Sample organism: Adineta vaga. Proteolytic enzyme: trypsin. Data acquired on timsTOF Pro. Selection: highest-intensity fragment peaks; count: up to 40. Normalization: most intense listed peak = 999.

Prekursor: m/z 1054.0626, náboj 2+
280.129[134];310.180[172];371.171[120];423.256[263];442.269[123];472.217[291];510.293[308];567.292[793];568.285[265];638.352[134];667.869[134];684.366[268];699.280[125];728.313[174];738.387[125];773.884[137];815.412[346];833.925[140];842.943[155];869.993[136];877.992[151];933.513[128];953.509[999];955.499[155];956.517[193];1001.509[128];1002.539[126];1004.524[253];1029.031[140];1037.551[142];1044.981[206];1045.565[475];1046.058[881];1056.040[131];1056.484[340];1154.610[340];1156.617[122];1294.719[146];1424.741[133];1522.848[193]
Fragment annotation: y2+ at 310.180, b3+ at 371.171, y3+ at 423.256, internal QTLV at 442.269, b4+ at 472.217, y4+ at 510.293, b5-H2O+ at 567.292, y5+ at 638.352, b6+ at 684.366, b15-H2O++ at 833.925, b15++ at 842.943, y8+ at 953.509, b9-H2O+ at 1037.551, p-NH3++ at 1045.565, p-NH3++ 13C at 1046.058, b10+ at 1154.610, y11+ at 1294.719, y13+ at 1522.848
Putative peptide: NQQTLVENKVPAFQSIYK - 99%
Modifications: none
Formula: C95H151N25O29
Error: -0.1 ppm
Intensity explained: 61%
Bonds covered: 10 of 17
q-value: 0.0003
Precursor neutral mass: 2106.111 Da